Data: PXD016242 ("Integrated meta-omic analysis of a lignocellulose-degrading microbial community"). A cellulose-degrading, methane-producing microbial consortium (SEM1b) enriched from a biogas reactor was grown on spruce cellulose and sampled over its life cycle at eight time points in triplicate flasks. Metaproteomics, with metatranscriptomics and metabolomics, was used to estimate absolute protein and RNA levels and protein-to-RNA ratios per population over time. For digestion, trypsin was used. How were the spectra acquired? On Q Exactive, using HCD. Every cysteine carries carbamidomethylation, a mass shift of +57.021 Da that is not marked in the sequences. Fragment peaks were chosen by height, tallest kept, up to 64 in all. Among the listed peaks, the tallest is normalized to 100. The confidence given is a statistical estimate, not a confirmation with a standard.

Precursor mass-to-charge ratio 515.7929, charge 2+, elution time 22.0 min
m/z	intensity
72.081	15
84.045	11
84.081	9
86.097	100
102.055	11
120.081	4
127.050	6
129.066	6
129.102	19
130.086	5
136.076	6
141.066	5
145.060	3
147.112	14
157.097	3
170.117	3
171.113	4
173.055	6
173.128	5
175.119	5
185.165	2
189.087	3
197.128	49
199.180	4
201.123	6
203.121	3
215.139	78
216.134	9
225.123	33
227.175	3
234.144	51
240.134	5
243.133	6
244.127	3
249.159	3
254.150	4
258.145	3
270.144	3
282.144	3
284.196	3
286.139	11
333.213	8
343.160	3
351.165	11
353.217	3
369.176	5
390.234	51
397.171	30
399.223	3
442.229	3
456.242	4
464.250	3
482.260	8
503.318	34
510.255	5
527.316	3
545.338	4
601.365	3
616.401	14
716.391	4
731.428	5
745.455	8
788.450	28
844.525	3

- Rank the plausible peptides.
  ELGDIIGVSK (high, 99%)

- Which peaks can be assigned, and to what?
  * 72.081 = imm V
* 84.045 = imm E-H2O
* 84.081 = imm K-NH3
* 86.097 = imm L/I
* 102.055 = a1
* 129.102 = y1-H2O
* 130.086 = y1-NH3
* 145.060 = internal-GD-CO
* 147.112 = y1
* 157.097 = internal-GV
* 171.113 = internal-LG
* 173.055 = internal-GD
* 199.180 = internal-II-CO
* 215.139 = a2
* 216.134 = y2-H2O
* 225.123 = b2-H2O
* 227.175 = internal-II
* 234.144 = y2
* 243.133 = b2
* 244.127 = internal-GVS
* 282.144 = b3-H2O
* 284.196 = internal-IIG
* 286.139 = internal-LGD
* 333.213 = y3
* 390.234 = y4
* 397.171 = b4-H2O
* 399.223 = internal-LGDI
* 503.318 = y5
* 510.255 = b5-H2O
* 616.401 = y6
* 731.428 = y7
* 788.450 = y8

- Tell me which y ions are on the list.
  y1, y2, y3, y4, y5, y6, y7 and y8.

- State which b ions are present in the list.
  b2.

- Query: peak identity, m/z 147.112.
  The ion observed at m/z 147.112 is y1. It represents the last residue (K), charge 1+.